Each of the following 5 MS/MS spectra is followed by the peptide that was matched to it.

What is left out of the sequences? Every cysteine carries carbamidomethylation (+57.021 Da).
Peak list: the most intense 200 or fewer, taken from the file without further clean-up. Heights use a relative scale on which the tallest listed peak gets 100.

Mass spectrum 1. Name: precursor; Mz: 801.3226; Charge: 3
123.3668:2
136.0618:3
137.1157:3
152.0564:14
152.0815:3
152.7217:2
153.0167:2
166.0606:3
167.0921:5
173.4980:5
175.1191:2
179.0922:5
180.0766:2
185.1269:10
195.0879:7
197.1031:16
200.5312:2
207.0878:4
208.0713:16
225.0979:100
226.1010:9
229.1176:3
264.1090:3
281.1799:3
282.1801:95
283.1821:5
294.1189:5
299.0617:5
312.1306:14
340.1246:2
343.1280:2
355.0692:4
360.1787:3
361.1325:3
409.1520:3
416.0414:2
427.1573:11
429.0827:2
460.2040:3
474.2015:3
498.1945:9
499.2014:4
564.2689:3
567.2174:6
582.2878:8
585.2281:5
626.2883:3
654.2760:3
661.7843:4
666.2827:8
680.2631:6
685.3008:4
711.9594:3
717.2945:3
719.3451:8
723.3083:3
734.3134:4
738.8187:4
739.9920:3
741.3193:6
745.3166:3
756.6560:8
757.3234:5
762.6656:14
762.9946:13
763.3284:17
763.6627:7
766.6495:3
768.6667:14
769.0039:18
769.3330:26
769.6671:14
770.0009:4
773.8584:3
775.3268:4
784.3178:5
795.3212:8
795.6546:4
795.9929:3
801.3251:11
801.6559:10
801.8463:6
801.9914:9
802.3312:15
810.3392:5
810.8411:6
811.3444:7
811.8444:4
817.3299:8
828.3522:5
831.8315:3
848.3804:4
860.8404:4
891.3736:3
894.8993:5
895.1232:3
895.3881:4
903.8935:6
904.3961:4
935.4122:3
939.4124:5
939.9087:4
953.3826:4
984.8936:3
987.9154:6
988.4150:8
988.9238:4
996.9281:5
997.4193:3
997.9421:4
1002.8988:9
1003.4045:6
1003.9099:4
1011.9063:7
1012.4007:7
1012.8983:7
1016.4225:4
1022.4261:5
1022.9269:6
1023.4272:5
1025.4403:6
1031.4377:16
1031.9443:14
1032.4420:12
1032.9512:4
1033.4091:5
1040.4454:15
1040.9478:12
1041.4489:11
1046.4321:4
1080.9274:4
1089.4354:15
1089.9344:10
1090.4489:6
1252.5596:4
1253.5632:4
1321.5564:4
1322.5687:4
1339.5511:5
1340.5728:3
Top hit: SHSDASVGSHSSTESEHGSSS[+79.9663]PR[+10.0083] - 85%; or SHSDASVGSHSSTESEHGS[+79.9663]SSPR[+10.0083] - 5%; or SHSDASVGSHSSTESEHGSS[+79.9663]SPR[+10.0083] - 5%
Precursor mass error: +0.7 ppm
Intensity explained: 64%
Protein match: Dynamin-binding protein (DNMBP, Q6XZF7)
Observed mass: 2400.946 Da
Labelled peaks, assuming the first: 167.0921 = int. HG-CO; 185.1269 = y1; 195.0879 = int. HG; 197.1031 = a2; 207.0878 = b2-H2O; 225.0979 = b2; 226.1010 = b2 13C; 282.1801 = y2; 283.1821 = y2 13C; 294.1189 = b3-H2O; 312.1306 = b3; 340.1246 = int. HSD; 360.1787 = y7-H3PO4^2; 361.1325 = int. SDAS; 427.1573 = b4; 474.2015 = b10-H2O^2; 498.1945 = b5; 499.2014 = b5 13C; 567.2174 = b6-H2O; 582.2878 = y6-H3PO4; 585.2281 = b6; 666.2827 = b7-H2O; 680.2631 = y6; 719.3451 = y7-H3PO4; 723.3083 = b8-H2O; 738.8187 = y14-H3PO4^2; 741.3193 = b8; 768.6667 = precursor-H3PO4^3; 769.0039 = precursor-H3PO4^3 13C; 769.3330 = precursor-H3PO4^3 13C2; 769.6671 = precursor-H3PO4^3 13C3; 784.3178 = b16-H2O^2; 795.3212 = precursor-H2O^3; 795.6546 = precursor-H2O^3 13C; 795.9929 = precursor-H2O^3 13C2; 801.3251 = precursor^3; 801.6559 = precursor^3 13C; 801.9914 = precursor^3 13C2; 802.3312 = precursor^3 13C3; 810.3392 = b9-H2O; 810.8411 = y16-H3PO4^2; 811.3444 = y16-H3PO4^2 13C; 811.8444 = y16-H3PO4^2 13C2; 817.3299 = y7; 828.3522 = b9; 848.3804 = y8-H3PO4; 903.8935 = y18-H3PO4^2; 904.3961 = y18-H3PO4^2 13C; 935.4122 = y9-H3PO4; 939.4124 = y19-H3PO4^2; 939.9087 = y19-H3PO4^2 13C; 996.9281 = y20-H3PO4^2; 997.4193 = y20-H3PO4^2 13C; 1011.9063 = b21-H3PO4^2; 1012.4007 = b21-H3PO4^2 13C; 1012.8983 = b21-H3PO4^2 13C2; 1033.4091 = y9; 1040.4454 = y21-H3PO4^2; 1040.9478 = y21-H3PO4^2 13C; 1041.4489 = y21-H3PO4^2 13C2; 1080.9274 = y21-NH3^2; 1089.4354 = y21^2; 1089.9344 = y21^2 13C; 1090.4489 = y21^2 13C2; 1252.5596 = y12-H3PO4; 1253.5632 = y12-H3PO4 13C

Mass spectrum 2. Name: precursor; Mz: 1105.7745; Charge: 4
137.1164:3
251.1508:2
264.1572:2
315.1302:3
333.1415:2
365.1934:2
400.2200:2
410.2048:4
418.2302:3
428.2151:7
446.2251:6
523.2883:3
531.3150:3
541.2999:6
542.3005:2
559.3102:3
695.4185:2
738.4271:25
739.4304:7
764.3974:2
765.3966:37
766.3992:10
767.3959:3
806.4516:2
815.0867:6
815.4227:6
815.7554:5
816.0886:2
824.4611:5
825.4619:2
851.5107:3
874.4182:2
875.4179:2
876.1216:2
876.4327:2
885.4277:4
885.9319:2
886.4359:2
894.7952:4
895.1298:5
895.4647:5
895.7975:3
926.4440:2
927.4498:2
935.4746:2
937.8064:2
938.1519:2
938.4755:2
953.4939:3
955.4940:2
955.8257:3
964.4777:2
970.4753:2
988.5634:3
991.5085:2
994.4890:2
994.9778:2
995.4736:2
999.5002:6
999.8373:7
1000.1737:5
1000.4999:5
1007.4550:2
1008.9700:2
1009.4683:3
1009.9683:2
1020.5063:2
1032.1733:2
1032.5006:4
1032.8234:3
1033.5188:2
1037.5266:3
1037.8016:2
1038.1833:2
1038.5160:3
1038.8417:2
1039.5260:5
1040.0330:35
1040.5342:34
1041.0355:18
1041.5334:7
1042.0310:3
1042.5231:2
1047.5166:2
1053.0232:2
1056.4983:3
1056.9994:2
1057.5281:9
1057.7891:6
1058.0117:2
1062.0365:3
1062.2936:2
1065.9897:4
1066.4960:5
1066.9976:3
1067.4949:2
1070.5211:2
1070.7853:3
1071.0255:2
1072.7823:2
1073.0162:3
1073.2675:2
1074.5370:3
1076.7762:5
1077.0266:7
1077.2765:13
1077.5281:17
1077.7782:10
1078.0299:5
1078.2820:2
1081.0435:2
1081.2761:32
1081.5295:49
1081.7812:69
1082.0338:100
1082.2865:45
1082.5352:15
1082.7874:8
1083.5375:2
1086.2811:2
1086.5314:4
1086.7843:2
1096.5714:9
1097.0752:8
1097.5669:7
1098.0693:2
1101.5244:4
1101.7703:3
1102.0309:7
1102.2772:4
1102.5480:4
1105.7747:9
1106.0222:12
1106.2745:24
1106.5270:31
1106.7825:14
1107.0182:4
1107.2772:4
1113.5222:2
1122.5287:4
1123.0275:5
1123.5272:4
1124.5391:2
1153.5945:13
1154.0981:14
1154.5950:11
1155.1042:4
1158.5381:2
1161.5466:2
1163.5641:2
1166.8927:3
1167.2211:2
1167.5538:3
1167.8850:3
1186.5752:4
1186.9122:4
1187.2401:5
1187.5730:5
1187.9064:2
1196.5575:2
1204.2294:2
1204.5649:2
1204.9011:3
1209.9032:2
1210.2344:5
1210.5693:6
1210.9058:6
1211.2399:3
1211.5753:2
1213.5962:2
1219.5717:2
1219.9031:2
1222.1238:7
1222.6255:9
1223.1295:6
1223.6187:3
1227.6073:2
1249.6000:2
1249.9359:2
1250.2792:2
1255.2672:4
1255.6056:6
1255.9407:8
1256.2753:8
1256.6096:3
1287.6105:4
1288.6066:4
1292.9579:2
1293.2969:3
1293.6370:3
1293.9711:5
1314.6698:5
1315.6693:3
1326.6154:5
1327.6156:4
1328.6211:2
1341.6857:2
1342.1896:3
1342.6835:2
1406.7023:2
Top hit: TGSSLLK[+8.0142]EEEEDGQEGS[+79.9663]IHNLPLVTSQR[+10.0083]PFYDGPMPTPR[+10.0083] - 99%
Precursor mass error: -0.8 ppm
Intensity explained: 61%
Protein match: WD repeat and HMG-box DNA-binding protein 1 (WDHD1, O75717)
Observed mass: 4419.069 Da
Labelled peaks: 315.1302 = b4-H2O; 333.1415 = b4; 365.1934 = int. IHN; 418.2302 = a5; 428.2151 = b5-H2O; 446.2251 = b5; 531.3150 = a6; 541.2999 = b6-H2O; 542.3005 = b6-H2O 13C; 559.3102 = b6; 695.4185 = b7; 765.3966 = y7; 766.3992 = y7 13C; 767.3959 = y7 13C2; 806.4516 = b8-H2O; 815.0867 = y21^3; 815.4227 = y21^3 13C; 815.7554 = y21^3 13C2; 816.0886 = y21^3 13C3; 824.4611 = b8; 825.4619 = b8 13C; 876.4327 = y15-H2O^2; 885.4277 = y15^2; 885.9319 = y15^2 13C; 886.4359 = y15^2 13C2; 926.4440 = y16-NH3^2; 927.4498 = y24^3; 953.4939 = b9; 970.4753 = y25^3; 991.5085 = y17^2; 1008.9700 = b19-H3PO4^2; 1009.4683 = b19-H3PO4^2 13C; 1009.9683 = b19-H3PO4^2 13C2; 1032.1733 = y27^3; 1032.5006 = y27^3 13C; 1032.8234 = y27^3 13C2; 1040.0330 = y18^2; 1040.5342 = y18^2 13C; 1041.0355 = y18^2 13C2; 1041.5334 = y18^2 13C3; 1065.9897 = b20-H3PO4^2; 1066.4960 = b20-H3PO4^2 13C; 1066.9976 = b20-H3PO4^2 13C2; 1067.4949 = b20-H3PO4^2 13C3; 1077.5281 = b29^3; 1081.2761 = precursor-H3PO4^4; 1081.5295 = precursor-H3PO4^4 13C; 1081.7812 = precursor-H3PO4^4 13C2; 1082.0338 = precursor-H3PO4^4 13C3; 1096.5714 = y19^2; 1097.0752 = y19^2 13C; 1097.5669 = y19^2 13C2; 1098.0693 = y19^2 13C3; 1101.5244 = precursor-NH3^4; 1101.7703 = precursor-NH3^4 13C; 1102.0309 = precursor-NH3^4 13C2; 1102.2772 = precursor-NH3^4 13C3; 1105.7747 = precursor^4; 1106.0222 = precursor^4 13C; 1106.2745 = precursor^4 13C2; 1106.5270 = precursor^4 13C3; 1113.5222 = y29^3; 1122.5287 = b21-H3PO4^2; 1123.0275 = b21-H3PO4^2 13C; 1123.5272 = b21-H3PO4^2 13C2; 1153.5945 = y20^2; 1154.0981 = y20^2 13C; 1154.5950 = y20^2 13C2; 1155.1042 = y20^2 13C3; 1222.1238 = y21^2; 1222.6255 = y21^2 13C; 1223.1295 = y21^2 13C2; 1223.6187 = y21^2 13C3; 1227.6073 = b23-H3PO4^2; 1287.6105 = y11; 1288.6066 = y11 13C; 1326.6154 = b12; 1327.6156 = b12 13C; 1328.6211 = b12 13C2; 1341.6857 = y24-H3PO4^2; 1342.1896 = y24-H3PO4^2 13C; 1342.6835 = y24-H3PO4^2 13C2

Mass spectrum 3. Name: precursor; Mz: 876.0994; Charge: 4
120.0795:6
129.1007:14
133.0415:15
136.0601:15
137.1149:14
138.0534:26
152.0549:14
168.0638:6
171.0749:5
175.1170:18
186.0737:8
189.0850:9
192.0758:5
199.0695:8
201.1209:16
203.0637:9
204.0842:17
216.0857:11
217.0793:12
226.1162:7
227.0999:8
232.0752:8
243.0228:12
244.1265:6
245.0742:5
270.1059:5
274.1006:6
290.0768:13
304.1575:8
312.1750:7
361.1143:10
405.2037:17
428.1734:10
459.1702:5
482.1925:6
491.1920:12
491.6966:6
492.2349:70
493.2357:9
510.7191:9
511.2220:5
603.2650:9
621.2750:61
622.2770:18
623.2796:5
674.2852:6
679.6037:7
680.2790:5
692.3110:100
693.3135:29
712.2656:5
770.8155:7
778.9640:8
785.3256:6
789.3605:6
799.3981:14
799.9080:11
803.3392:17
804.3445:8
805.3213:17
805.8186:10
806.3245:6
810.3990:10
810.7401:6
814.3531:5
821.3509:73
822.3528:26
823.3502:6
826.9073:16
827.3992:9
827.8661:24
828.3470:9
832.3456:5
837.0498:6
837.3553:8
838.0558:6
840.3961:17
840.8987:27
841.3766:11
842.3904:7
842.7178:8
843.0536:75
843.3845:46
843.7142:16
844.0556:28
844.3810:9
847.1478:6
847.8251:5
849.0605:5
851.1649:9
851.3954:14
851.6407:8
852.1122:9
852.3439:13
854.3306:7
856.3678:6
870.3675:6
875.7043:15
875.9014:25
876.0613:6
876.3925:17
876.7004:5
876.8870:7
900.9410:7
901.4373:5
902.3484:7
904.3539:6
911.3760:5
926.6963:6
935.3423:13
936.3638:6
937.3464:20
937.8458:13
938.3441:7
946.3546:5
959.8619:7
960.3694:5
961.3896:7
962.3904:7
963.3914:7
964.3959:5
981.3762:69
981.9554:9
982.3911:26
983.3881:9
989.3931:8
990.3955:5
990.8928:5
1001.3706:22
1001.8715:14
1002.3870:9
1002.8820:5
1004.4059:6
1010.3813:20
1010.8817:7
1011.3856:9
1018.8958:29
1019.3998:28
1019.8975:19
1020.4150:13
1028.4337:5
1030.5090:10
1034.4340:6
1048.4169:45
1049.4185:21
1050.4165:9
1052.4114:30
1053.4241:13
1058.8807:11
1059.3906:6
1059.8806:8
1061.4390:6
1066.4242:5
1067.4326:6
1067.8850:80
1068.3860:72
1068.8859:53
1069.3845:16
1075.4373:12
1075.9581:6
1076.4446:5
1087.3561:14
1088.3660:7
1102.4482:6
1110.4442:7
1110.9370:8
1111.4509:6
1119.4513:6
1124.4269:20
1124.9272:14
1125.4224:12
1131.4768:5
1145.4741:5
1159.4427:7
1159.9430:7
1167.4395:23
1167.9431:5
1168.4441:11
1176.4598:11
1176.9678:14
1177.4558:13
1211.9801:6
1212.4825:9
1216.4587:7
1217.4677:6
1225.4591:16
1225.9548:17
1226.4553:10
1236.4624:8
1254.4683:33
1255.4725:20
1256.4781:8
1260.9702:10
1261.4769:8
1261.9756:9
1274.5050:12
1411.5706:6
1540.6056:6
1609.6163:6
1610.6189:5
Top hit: SEDADRCTLPEHES[+79.9663]PSQDISDACEAESTER - 98%
Precursor mass error: +1.9 ppm
Intensity explained: 63%
Protein match: Leucine-rich repeat flightless-interacting protein 1 (LRRFIP1, Q32MZ4)
Observed mass: 3500.368 Da
Labelled peaks: 133.0415 = immonium C(cam); 175.1170 = y1; 189.0850 = a2; 199.0695 = b2-H2O; 201.1209 = int. IS; 203.0637 = int. SD; 217.0793 = b2; 227.0999 = int. PE; 232.0752 = int. AC; 245.0742 = int. ED; 274.1006 = int. SDA; 290.0768 = int. CE; 304.1575 = y2; 361.1143 = int. ACE; 405.2037 = y3; 428.1734 = int. PSQD; 459.1702 = b8-H2O^2; 482.1925 = y8-H2O^2; 491.1920 = y8^2; 491.6966 = y8^2 13C; 492.2349 = y4; 493.2357 = y4 13C; 603.2650 = y5-H2O; 621.2750 = y5; 622.2770 = y5 13C; 623.2796 = y5 13C2; 692.3110 = y6; 693.3135 = y6 13C; 712.2656 = b18^3; 770.8155 = b13^2; 778.9640 = b20^3; 803.3392 = y7-H2O; 804.3445 = y7-H2O 13C; 805.3213 = b14-H3PO4^2; 805.8186 = b14-H3PO4^2 13C; 806.3245 = b14-H3PO4^2 13C2; 821.3509 = y7; 822.3528 = y7 13C; 823.3502 = y7 13C2; 854.3306 = y29^4; 935.3423 = b8; 937.3464 = b24^3; 946.3546 = b16^2; 961.3896 = b17-H3PO4^2; 981.3762 = y8; 982.3911 = y8 13C; 983.3881 = y8 13C2; 1001.3706 = b17-H2O^2; 1001.8715 = b17-H2O^2 13C; 1002.3870 = b17-H2O^2 13C2; 1002.8820 = b17-H2O^2 13C3; 1010.3813 = b17^2; 1010.8817 = b17^2 13C; 1011.3856 = b17^2 13C2; 1018.8958 = b18-H3PO4^2; 1019.3998 = b18-H3PO4^2 13C; 1019.8975 = b18-H3PO4^2 13C2; 1020.4150 = a9; 1048.4169 = b9; 1049.4185 = b9 13C; 1050.4165 = b9 13C2; 1052.4114 = y9; 1053.4241 = y9 13C; 1058.8807 = b18-H2O^2; 1059.3906 = b18-H2O^2 13C; 1059.8806 = b18-H2O^2 13C2; 1067.8850 = b18^2; 1068.3860 = b18^2 13C; 1068.8859 = b18^2 13C2; 1069.3845 = b18^2 13C3; 1075.4373 = b19-H3PO4^2; 1124.4269 = b19^2; 1124.9272 = b19^2 13C; 1125.4224 = b19^2 13C2; 1145.4741 = b10; 1159.4427 = b20-NH3^2; 1159.9430 = b20-NH3^2 13C; 1167.4395 = y10; 1168.4441 = y10 13C; 1176.4598 = b21-H3PO4^2; 1176.9678 = b21-H3PO4^2 13C; 1177.4558 = b21-H3PO4^2 13C2; 1211.9801 = b22-H3PO4^2; 1212.4825 = b22-H3PO4^2 13C; 1216.4587 = b21-H2O^2; 1225.4591 = b21^2; 1225.9548 = b21^2 13C; 1226.4553 = b21^2 13C2; 1236.4624 = y11-H2O; 1254.4683 = y11; 1255.4725 = y11 13C; 1256.4781 = y11 13C2; 1260.9702 = b22^2; 1261.4769 = b22^2 13C; 1261.9756 = b22^2 13C2; 1274.5050 = b11; 1411.5706 = b12; 1540.6056 = b13; 1609.6163 = b14-H3PO4; 1610.6189 = b14-H3PO4 13C

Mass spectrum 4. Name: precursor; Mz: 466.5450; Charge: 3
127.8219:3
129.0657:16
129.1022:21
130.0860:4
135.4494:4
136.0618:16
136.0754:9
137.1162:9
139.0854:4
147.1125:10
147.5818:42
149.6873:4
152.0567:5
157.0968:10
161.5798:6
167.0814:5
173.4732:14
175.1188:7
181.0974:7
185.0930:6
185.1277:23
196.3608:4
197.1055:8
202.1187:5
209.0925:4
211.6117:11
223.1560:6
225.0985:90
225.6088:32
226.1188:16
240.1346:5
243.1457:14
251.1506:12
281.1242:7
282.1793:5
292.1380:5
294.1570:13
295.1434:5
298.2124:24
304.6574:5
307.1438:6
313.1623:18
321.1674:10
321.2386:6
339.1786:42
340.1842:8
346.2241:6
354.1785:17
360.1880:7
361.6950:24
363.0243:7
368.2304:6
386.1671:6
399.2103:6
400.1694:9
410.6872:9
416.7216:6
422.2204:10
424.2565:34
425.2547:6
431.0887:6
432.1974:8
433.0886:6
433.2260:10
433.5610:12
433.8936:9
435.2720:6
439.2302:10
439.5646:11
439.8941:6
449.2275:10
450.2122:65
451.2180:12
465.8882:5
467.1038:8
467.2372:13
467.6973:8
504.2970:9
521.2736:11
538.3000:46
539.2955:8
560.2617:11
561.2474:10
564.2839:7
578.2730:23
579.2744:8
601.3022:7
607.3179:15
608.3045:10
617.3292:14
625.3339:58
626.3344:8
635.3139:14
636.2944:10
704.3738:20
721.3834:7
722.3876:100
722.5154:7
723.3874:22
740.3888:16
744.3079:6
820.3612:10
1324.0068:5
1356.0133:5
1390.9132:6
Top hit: HSPQQPSNGS[+79.9663]LR[+10.0083] - 95%
Precursor mass error: +0.5 ppm
Intensity explained: 52%
Protein match: Tight junction protein 1 (TJP1, Q07157)
Observed mass: 1396.613 Da
Labelled peaks: 157.0968 = int. SP-CO; 161.5798 = b3^2; 167.0814 = int. SP-H2O; 185.0930 = int. SP; 185.1277 = y1; 197.1055 = a2; 225.0985 = b2; 225.6088 = b4^2; 226.1188 = int. PQ; 281.1242 = b5-NH3^2; 294.1570 = a3; 298.2124 = y2; 354.1785 = int. PQQ; 361.6950 = y7-H3PO4^2; 410.6872 = y7^2; 422.2204 = a4; 424.2565 = y4-H3PO4; 425.2547 = y4-H3PO4 13C; 432.1974 = b4-H2O; 450.2122 = b4; 451.2180 = b4 13C; 538.3000 = y5-H3PO4; 539.2955 = y5-H3PO4 13C; 560.2617 = b5-H2O; 561.2474 = b5-NH3; 578.2730 = b5; 579.2744 = b5 13C; 625.3339 = y6-H3PO4; 626.3344 = y6-H3PO4 13C; 722.3876 = y7-H3PO4; 723.3874 = y7-H3PO4 13C; 820.3612 = y7

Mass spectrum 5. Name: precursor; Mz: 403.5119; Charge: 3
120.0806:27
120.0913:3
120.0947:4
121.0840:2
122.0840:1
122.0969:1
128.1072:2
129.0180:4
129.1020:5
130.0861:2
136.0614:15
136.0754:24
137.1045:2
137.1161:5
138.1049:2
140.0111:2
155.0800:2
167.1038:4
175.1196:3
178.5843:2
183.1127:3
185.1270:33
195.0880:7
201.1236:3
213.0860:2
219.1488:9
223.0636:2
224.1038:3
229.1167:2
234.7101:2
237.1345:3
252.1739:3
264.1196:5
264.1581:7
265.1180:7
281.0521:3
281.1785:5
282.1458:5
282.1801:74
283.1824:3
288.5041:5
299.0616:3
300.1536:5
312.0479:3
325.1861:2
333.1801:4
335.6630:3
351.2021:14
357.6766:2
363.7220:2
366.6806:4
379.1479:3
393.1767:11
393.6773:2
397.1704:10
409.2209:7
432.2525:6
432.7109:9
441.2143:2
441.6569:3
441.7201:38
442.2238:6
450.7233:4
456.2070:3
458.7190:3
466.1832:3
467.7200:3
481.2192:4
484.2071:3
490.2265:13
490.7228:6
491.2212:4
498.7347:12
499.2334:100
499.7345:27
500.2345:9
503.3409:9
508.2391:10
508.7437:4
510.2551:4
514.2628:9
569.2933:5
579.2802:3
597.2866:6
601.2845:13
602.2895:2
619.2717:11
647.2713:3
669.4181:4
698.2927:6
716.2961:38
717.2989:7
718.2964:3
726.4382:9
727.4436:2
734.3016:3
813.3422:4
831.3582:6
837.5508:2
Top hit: IDR[+10.0083]DSYS[+79.9663]PR[+10.0083] - 99%
Precursor mass error: +0.1 ppm
Intensity explained: 48%
Protein match: Protein SCAF11 (SCAF11, Q99590)
Observed mass: 1207.514 Da
Labelled peaks: 136.0754 = immonium Y; 185.1270 = y1; 201.1236 = a2; 229.1167 = b2; 282.1458 = int. DR[+10.0083]; 282.1801 = y2; 283.1824 = y2 13C; 351.2021 = y3-H3PO4; 397.1704 = int. DR[+10.0083]D; 441.7201 = y7-H3PO4^2; 442.2238 = y7-H3PO4^2 13C; 484.2071 = int. DR[+10.0083]DS; 499.2334 = y8-H3PO4^2; 499.7345 = y8-H3PO4^2 13C; 500.2345 = y8-H3PO4^2 13C2; 510.2551 = b4; 514.2628 = y4-H3PO4; 569.2933 = a5; 579.2802 = b5-H2O; 597.2866 = b5

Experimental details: Source species: Homo sapiens. The instrument was Orbitrap Fusion.